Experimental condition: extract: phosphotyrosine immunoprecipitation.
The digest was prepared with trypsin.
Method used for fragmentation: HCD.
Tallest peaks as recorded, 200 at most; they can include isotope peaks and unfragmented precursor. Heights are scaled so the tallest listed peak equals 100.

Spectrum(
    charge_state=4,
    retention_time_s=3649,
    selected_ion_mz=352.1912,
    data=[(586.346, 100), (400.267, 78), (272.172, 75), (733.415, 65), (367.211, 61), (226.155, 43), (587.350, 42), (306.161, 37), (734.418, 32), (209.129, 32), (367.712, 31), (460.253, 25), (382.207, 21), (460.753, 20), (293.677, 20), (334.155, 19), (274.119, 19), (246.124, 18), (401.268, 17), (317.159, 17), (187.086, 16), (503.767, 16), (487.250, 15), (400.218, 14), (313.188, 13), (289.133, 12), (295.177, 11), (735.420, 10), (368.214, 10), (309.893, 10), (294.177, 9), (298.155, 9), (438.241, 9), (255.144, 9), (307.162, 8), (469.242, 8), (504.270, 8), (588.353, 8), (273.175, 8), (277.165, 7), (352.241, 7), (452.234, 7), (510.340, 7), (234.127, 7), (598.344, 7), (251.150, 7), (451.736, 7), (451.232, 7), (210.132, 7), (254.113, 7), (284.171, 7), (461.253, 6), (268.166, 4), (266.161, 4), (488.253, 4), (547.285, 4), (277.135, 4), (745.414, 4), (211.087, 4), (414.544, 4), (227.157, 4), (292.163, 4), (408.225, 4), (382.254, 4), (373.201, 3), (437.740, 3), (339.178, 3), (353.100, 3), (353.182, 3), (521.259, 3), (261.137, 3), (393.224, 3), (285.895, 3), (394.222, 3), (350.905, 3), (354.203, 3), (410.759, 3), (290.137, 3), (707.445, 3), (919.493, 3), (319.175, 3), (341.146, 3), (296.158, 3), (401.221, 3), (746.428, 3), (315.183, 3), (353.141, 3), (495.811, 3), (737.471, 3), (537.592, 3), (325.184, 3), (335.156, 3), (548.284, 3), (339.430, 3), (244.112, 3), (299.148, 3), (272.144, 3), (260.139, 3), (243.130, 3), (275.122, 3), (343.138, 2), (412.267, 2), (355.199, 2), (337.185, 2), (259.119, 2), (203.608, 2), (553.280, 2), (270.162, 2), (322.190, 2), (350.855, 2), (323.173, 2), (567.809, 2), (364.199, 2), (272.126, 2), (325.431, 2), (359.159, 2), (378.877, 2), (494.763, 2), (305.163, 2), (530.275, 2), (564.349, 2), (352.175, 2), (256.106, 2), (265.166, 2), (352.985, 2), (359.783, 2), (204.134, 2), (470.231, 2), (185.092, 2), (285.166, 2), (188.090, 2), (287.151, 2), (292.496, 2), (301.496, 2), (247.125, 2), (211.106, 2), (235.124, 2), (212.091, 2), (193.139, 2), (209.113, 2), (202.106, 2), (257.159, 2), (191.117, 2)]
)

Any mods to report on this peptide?
Modifications to report: none.

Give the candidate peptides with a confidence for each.
KPSSSWFWKPR
Reliability: 98%

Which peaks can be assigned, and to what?
- 185.09: internal PS
- 209.13: b2-NH3+
- 210.13: b2-NH3+ M+1
- 226.16: b2+
- 227.16: b2+ M+1
- 235.12: b5-H2O++
- 246.12: internal SW-CO
- 247.13: internal SW-CO M+1
- 254.11: internal PSS-H2O
- 255.14: y2-NH3+
- 256.11: internal SW-H2O
- 272.13: internal PSS
- 272.17: y2+
- 273.18: y2+ M+1
- 274.12: internal SW
- 275.12: internal SW M+1
- 285.17: y4-NH3++
- 293.68: y4++
- 294.18: y4++ M+1
- 295.18: b3-H2O+
- 296.16: b3-NH3+
- 306.16: internal WF-CO
- 307.16: internal WF-CO M+1
- 313.19: b3+
- 315.18: internal WK
- 334.16: internal WF
- 335.16: internal WF M+1
- 359.16: internal PSSS
- 367.21: y5++
- 367.71: y5++ M+1
- 368.21: y5++ M+2
- 382.21: b4-H2O+
- 382.25: y3-H2O+
- 400.22: b4+
- 400.27: y3+
- 401.22: b4+ M+1
- 401.27: y3+ M+1
- 451.74: y6-NH3++
- 452.23: y6-NH3++ M+1
- 460.25: y6++
- 460.75: y6++ M+1
- 461.25: y6++ M+2
- 469.24: b5-H2O+
- 487.25: b5+
- 488.25: b5+ M+1
- 494.76: y7-H2O++
- 503.77: y7++
- 504.27: y7++ M+1
- 547.29: y8++
- 586.35: y4+
- 587.35: y4+ M+1
- 588.35: y4+ M+2
- 733.42: y5+
- 734.42: y5+ M+1
- 735.42: y5+ M+2
- 919.49: y6+

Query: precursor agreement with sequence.
A theoretical m/z of 352.1898 puts the error at +3.9 ppm.

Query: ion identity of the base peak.
Identity of m/z 586.346: y4+ - the last 4 residues (WKPR), charge 1+.

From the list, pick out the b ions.
b2, b3, b4 and b5.